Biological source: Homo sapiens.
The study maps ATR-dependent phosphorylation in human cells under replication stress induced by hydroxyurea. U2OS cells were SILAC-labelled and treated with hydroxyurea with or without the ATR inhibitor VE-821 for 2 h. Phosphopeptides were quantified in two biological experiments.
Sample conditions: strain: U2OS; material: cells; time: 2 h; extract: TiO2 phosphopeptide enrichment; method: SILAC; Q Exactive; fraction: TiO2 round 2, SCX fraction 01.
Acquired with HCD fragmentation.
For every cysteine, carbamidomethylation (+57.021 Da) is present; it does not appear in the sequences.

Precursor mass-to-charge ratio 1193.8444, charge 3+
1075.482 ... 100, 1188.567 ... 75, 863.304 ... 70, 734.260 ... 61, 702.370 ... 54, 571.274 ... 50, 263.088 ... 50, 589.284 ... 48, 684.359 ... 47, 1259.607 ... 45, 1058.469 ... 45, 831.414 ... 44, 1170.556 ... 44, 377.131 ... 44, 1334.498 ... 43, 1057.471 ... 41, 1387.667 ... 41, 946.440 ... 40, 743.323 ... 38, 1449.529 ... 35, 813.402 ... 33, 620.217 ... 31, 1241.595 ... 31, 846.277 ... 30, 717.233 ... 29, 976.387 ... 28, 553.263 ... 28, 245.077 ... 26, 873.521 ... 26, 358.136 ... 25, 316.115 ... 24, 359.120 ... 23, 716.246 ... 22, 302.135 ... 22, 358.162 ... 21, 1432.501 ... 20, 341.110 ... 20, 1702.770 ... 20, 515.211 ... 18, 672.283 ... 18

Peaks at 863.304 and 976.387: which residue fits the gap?
That is a gap of 113.083, so it matches leucine or isoleucine (L/I) (residue mass 113.084).

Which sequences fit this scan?
TAESSLLEDEIAQGEELDSLDGGDEIENNENDE
How sure: 99%

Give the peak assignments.
- y2-H2O, 245.077
- y2, 263.088
- b3, 302.135
- int GEE, 316.115
- int ENN, 358.136
- int LED, 358.162
- y3-H2O, 359.120
- y3, 377.131
- b6-H2O, 571.274
- b6, 589.284
- y5, 620.217
- b7-H2O, 684.359
- b7, 702.370
- y6-H2O, 716.246
- y6-NH3, 717.233
- y6, 734.260
- b8-H2O, 813.402
- b8, 831.414
- y7-NH3, 846.277
- y7, 863.304
- b9, 946.440
- y8, 976.387
- b10-H2O, 1057.471
- b10-H2O+i, 1058.469
- b10, 1075.482
- b11-H2O, 1170.556
- b11, 1188.567
- b12-H2O, 1241.595
- b12, 1259.607
- y12, 1334.498
- b13, 1387.667
- y13-NH3, 1432.501
- y13, 1449.529
- b16, 1702.770

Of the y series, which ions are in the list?
y2, y3, y5, y6, y7, y8, y12 and y13.

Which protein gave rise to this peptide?
Chromodomain-helicase-DNA-binding protein 7 (CHD7, Q9P2D1), residues 2965 to 2997.

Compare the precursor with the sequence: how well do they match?
Calculated m/z: 1193.8415; error: +2.4 ppm.

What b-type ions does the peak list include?
b3, b6, b7, b8, b9, b10, b11, b12, b13 and b16.